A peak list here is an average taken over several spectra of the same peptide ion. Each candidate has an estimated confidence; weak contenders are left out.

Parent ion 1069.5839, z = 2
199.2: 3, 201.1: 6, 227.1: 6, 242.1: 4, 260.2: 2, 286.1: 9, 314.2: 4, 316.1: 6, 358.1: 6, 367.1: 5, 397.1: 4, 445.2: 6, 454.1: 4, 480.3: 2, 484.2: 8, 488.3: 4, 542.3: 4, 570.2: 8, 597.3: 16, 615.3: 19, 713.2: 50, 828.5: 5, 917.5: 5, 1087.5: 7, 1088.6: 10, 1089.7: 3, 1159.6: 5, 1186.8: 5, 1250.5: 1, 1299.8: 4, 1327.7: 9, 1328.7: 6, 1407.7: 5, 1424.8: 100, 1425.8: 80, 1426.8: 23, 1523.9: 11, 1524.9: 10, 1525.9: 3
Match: SLEDAVVPPAAFINQIAGGLR
How sure: high
Close rivals: none in contention
Elemental formula: C96H156N26O29
Monoisotopic mass: 2137.1532 Da
Intensity explained: 73%
Bonds covered: 8 of 20
Protein: Inositol-tetrakisphosphate 1-kinase 1 (ITPK1, Q84Y01)
Position in protein: 251-271
Order not shown by the fragments: S1-L2, E3-D4, A5-V6, P9-A10, F12-I13, N14-R21
Peak assignments:
y8 828.5
y10 1088.6
y11 1159.6
y13 1327.7
y14 1424.8
y14(2+) 713.2
y15 1523.9
b2 201.1
b4 445.2
b6 615.3
b6-H2O 597.3
a5 488.3
y10 iso1 1089.7
y13 iso1 1328.7
y14 iso1 1425.8
y15 iso1 1524.9

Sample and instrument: The sample originates from Zea mays. Fragmented by HCD. The fragment scans are low resolution (about ±0.5 m/z).